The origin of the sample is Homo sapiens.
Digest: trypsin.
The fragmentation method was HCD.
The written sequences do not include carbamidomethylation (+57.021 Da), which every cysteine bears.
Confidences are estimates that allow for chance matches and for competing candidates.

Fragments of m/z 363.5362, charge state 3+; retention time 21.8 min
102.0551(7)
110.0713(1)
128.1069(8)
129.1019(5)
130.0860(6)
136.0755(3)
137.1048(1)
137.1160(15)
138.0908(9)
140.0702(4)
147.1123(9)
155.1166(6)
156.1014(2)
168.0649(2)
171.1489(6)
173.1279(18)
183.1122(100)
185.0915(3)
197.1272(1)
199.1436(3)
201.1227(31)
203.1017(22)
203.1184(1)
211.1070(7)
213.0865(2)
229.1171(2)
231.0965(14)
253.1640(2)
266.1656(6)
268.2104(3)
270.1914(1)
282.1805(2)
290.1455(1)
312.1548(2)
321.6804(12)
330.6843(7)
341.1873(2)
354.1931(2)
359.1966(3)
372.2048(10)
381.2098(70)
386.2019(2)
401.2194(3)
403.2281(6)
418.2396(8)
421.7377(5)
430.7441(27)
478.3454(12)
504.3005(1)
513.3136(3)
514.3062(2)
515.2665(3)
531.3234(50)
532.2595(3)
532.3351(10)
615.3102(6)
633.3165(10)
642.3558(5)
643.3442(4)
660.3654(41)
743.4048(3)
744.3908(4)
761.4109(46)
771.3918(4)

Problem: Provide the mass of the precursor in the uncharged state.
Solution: A neutral mass of 1087.587 Da follows from (m/z − 1.00728) × 3.

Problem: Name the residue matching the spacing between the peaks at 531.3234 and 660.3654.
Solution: The gap is 129.0420, which matches glutamate (E), residue mass 129.0426.

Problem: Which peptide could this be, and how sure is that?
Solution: EVVTEIRDK
Confidence: near certain

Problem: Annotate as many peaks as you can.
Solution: a1 at 102.06; y1-H2O at 129.10; y1-NH3 at 130.09; y1 at 147.11; VV-CO internal at 171.15; VV internal at 199.14; a2 at 201.12; TE-CO internal at 203.10; b2-H2O at 211.11; TE-H2O internal at 213.09; b2 at 229.12; TE internal at 231.10; y4++ at 266.17; IR internal at 270.19; y5-H2O++ at 321.68; y5++ at 330.68; y6-H2O++ at 372.20; y6++ at 381.21; y3 at 418.24; y7-H2O++ at 421.74; y7++ at 430.74; y4-H2O at 513.31; y4 at 531.32; y5-H2O at 642.36; y5-NH3 at 643.34; y5 at 660.37; y6-H2O at 743.40; y6-NH3 at 744.39; y6 at 761.41

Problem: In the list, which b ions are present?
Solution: b2.

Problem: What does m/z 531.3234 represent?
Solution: At m/z 531.3234: y4, corresponding to the last 4 residues (IRDK), charge 1+.

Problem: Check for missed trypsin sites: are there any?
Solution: 1: after R7.